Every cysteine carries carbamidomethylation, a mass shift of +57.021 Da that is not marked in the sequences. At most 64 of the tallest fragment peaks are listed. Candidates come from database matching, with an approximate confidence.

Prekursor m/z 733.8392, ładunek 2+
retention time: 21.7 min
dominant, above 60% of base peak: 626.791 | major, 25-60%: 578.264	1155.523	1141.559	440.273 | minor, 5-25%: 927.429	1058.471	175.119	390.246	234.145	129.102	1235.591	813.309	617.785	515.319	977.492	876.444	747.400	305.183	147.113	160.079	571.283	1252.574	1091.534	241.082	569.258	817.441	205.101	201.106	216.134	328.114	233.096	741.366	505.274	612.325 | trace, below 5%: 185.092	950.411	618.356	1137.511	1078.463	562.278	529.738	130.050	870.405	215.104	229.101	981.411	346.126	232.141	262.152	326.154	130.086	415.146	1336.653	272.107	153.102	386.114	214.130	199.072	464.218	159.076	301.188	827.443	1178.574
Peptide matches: {"VDPPMGEEGN(+0.98)HKR": "secure, 99%"}
Modified residues: deamidation on N10; Molecular formula: C60H95N19O22S; Monoisotopic mass: 1465.6620 Da; Precursor error: +1.3 ppm; Intensity explained: 54%; Protein match: La-related protein 1 (LARP1, Q6PKG0); Taxon: Homo sapiens; Measured neutral mass: 1465.664 Da
Peak labels:
y11²⁺	626.791
y10²⁺	578.264
y10	1155.523
y3	440.273
y8	927.429
y9	1058.471
y1	175.119
y11-H2O²⁺	617.785
y11	1252.574
y10-H2O²⁺	569.258
int PM-CO	201.106
y6	741.366
y5	612.325
y10-H2O	1137.511
y9²⁺	529.738
y7	870.405
b2	215.104
int PM	229.101
int PPM	326.154
y8²⁺	464.218

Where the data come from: Species of origin: Homo sapiens. The sample: clinical group: histologically normal; time: adult; material: frontal cortex; extract: basic reversed-phase peptide fractionation; method: basic reversed-phase fractionation, LTQ Orbitrap Elite; fraction: 11. Enzyme used for proteolysis: trypsin. Fragmentation by HCD.